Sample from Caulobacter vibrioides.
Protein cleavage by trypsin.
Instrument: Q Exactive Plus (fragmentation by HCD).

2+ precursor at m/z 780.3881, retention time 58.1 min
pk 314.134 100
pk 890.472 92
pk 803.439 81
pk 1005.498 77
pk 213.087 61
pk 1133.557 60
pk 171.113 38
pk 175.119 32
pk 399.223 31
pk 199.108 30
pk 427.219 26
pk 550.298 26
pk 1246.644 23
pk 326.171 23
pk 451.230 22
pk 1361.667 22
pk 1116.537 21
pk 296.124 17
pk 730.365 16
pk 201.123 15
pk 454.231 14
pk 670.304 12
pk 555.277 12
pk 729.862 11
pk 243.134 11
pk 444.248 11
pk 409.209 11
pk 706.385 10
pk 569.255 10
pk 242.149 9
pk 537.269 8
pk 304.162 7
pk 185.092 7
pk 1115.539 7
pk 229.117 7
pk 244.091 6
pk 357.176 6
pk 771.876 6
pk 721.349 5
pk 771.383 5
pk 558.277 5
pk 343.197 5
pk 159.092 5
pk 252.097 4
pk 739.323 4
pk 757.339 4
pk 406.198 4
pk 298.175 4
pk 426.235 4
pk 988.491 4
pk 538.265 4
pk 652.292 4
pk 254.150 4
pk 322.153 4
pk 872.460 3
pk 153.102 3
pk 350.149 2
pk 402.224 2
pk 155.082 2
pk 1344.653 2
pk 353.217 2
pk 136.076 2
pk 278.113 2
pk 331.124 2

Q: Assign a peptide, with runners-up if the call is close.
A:
- TPDLQDSPGVVFER: 99%

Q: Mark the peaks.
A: 155.082 [internal-PG], 171.113 [a2], 175.119 [y1], 185.092 [internal-SP], 199.108 [b2], 201.123 [internal-DL-28], 213.087 [internal-PD], 229.117 [internal-DL], 242.149 [internal-LQ], 244.091 [internal-QD], 254.150 [internal-PGV], 296.124 [b3-18], 304.162 [y2], 314.134 [b3], 326.171 [internal-PDL], 331.124 [internal-QDS], 353.217 [internal-PGVV], 357.176 [internal-DLQ], 399.223 [a4], 402.224 [y7^2], 409.209 [b4-18], 427.219 [b4], 451.230 [y3], 454.231 [internal-PDLQ], 537.269 [b5-18], 550.298 [y4], 555.277 [b5], 558.277 [y10-18^2], 569.255 [internal-PDLQD], 652.292 [b6-18], 670.304 [b6], 706.385 [y6], 721.349 [y13-17^2], 729.862 [y13^2], 730.365 [y13^2+i], 739.323 [b7-18], 757.339 [b7], 771.383 [parent-18^2], 771.876 [parent-17^2], 803.439 [y7], 872.460 [y8-18], 890.472 [y8], 1005.498 [y9], 1115.539 [y10-18], 1116.537 [y10-17], 1133.557 [y10], 1246.644 [y11], 1344.653 [y12-17], 1361.667 [y12]

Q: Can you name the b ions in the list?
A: b2, b3, b4, b5, b6 and b7.

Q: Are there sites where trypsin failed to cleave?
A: The peptide contains none.

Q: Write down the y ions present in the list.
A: y1, y2, y3, y4, y6, y7, y8, y9, y10, y11, y12 and y13.